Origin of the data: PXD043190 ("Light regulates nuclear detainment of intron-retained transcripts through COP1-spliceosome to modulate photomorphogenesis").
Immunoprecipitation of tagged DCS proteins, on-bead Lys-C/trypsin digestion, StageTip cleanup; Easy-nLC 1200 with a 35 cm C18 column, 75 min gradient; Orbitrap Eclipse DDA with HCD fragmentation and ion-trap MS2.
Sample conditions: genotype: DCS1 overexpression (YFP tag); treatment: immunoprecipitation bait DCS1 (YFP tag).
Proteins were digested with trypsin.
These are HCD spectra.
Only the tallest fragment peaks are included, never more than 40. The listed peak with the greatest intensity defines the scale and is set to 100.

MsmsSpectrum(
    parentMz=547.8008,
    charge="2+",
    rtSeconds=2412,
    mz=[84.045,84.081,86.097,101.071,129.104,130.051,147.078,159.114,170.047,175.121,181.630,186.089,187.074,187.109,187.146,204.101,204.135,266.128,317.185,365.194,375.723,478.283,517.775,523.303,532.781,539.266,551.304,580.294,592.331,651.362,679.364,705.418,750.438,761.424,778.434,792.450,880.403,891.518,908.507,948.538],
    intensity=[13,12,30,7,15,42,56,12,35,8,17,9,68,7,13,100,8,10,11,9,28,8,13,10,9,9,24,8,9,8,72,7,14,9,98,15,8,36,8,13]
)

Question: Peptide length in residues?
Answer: 10 residues in total.

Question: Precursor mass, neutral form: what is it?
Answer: The calculation (m/z − 1.00728) × 2 returns 1093.587 Da.

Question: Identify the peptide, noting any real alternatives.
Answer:
- VSNIHQVIGQ (prob. 99%)

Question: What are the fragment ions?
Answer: 147.08 (y1 +Q); 204.10 (y2 +G); 317.19 (y3 +I); 908.51 (y8); 187.11 (b2 +VS); 551.30 (b5 +NIH); 679.36 (b6 +Q); 778.43 (b7 +V); 891.52 (b8 +I); 948.54 (b9 +G); 130.05 (y1-NH3); 186.09 (y2-H2O); 187.07 (y2-NH3); 159.11 (a2); 523.30 (a5); 651.36 (a6); 750.44 (a7); 266.13 (int. HQ); 478.28 (int. IHQV); 84.05 (Imm-Q-NH3); 86.10 (Imm-L/I); 101.07 (Imm-Q)

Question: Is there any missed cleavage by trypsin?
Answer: No site was missed.

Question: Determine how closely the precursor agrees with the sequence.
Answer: The m/z calculates to 547.8013, so the error is -0.9 ppm.

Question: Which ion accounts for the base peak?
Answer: Peak at m/z 204.101, assigned y2: the last 2 residues (GQ), charge 1+.